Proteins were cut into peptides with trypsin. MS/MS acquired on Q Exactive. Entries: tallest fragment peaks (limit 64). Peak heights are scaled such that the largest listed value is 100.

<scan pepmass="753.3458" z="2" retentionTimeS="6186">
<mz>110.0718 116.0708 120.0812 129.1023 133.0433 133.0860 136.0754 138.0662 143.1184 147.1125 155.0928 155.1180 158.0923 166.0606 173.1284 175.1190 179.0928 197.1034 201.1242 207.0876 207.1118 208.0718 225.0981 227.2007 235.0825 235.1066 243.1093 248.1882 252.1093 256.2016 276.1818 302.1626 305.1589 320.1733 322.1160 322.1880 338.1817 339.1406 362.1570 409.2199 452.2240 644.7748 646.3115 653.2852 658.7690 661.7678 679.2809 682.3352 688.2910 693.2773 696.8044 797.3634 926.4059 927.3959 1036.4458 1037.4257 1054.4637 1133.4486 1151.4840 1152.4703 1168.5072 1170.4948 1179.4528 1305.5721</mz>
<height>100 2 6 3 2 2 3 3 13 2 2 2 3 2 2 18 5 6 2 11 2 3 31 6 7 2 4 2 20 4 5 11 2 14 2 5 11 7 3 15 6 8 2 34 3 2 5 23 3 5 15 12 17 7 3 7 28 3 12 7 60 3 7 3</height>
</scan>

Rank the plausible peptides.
{"ISHNQEDC[Carbamidomethyl]ISFR": "very strong, 99%"}

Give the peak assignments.
H immonium at 110.0718; y9 at 1168.5072; y10++ at 653.2852; int SH at 225.0981; y8 at 1054.4637; y5 at 682.3352; int HN at 252.1093; y1 at 175.1190; y7 at 926.4059; y11++ at 696.8044; y3 at 409.2199; b3-H2O at 320.1733; y9-NH3 at 1151.4840; y6 at 797.3634; int SH-H2O at 207.0876; b3 at 338.1817; y10-NH3++ at 644.7748; int SHN at 339.1406; int SH-CO at 197.1034; b4 at 452.2240; F immonium at 120.0812; y2 at 322.1880; int NQ at 243.1093; y10 at 1305.5721; y11-NH3++ at 688.2910; y1-NH3 at 158.0923; y8-H2O at 1036.4458; y2-NH3 at 305.1589; a2 at 173.1284; C(cam) immonium at 133.0433; b2 at 201.1242; int SF at 235.1066; int SF-CO at 207.1118